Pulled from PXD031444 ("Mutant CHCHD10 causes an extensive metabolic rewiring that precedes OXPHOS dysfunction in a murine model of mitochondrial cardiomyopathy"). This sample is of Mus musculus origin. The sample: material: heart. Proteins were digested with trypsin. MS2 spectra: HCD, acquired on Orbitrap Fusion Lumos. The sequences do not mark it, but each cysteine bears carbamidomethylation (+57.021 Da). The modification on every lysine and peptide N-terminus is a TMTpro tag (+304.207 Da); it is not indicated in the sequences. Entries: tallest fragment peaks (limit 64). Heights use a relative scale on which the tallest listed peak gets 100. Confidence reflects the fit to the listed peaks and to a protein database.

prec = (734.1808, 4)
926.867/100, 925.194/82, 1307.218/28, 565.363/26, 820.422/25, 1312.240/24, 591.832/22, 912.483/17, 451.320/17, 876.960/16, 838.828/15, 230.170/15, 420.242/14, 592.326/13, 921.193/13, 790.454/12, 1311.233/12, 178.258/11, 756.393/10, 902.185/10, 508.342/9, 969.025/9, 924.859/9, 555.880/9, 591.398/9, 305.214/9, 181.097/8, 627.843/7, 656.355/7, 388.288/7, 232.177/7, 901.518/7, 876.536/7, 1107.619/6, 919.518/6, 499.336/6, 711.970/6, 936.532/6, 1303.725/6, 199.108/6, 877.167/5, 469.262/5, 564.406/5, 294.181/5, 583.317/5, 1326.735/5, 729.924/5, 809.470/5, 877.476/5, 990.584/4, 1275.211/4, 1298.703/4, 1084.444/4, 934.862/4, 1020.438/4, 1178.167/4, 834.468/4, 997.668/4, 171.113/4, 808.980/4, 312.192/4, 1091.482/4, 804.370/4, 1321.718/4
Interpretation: DLQHRLDEAEQLALKGGK
Estimated confidence: weak, 50%
Alternatives: DLQHRLDEAEQIALKGGK, weak, 50%
Peak annotations (first sequence):
  451.320 y1
  508.342 y2
  565.363 y3
  997.668 y4
  499.336 y4++
  555.880 y5++
  591.398 y6++
  711.970 y8++
  876.536 y11++
  990.584 y13++
  838.828 y17+++
  420.242 b1
  591.832 b7++
  656.355 b8++
  756.393 b10++
  820.422 b11++
  876.960 b12++
  912.483 b13++
  969.025 b14++
  790.454 b15+++
  936.532 b5-H2O
  469.262 b5-NH3++
  583.317 b7-NH3++
  729.924 precursor-NH3++++
  305.214 tag ion